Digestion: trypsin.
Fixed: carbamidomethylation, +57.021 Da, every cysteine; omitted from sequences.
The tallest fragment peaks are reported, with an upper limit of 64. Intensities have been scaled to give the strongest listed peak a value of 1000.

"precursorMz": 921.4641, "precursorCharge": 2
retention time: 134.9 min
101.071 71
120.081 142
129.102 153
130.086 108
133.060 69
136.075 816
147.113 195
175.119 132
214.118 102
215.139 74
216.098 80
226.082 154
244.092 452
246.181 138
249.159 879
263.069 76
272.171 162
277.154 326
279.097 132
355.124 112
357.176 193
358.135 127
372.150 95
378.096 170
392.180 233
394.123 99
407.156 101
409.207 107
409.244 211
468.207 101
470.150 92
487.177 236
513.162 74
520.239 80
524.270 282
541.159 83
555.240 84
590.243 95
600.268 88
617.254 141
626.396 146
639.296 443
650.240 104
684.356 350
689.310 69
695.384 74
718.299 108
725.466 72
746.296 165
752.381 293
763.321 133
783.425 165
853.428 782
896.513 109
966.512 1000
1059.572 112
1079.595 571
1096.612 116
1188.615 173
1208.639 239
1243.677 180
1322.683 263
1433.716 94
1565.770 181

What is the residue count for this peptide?
Residue count: 15.

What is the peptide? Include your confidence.
* LYDQNEILTIDDYVK (confidence 99%)

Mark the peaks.
mz,ion
147.113,y(1)
246.181,y(2)
409.244,y(3)
524.270,y(4)
639.296,y(5)
752.381,y(6)
853.428,y(7)
966.512,y(8)
1079.595,y(9)
1208.639,y(10)
1322.683,y(11)
1565.770,y(13)
277.154,b(2)
392.180,b(3)
520.239,b(4)
763.321,b(6)
129.102,y(1)-18
130.086,y(1)-17
1433.716,y(12)-17
617.254,b(5)-17
746.296,b(6)-17
249.159,a(2)
215.139,internal-LT
216.098,internal-DQ-28
244.092,internal-DQ
279.097,internal-YD
357.176,internal-NEI
358.135,internal-DQN
372.150,internal-QNE
394.123,internal-DDY
407.156,internal-YDQ
487.177,internal-DQNE
101.071,immonium Q
136.075,immonium Y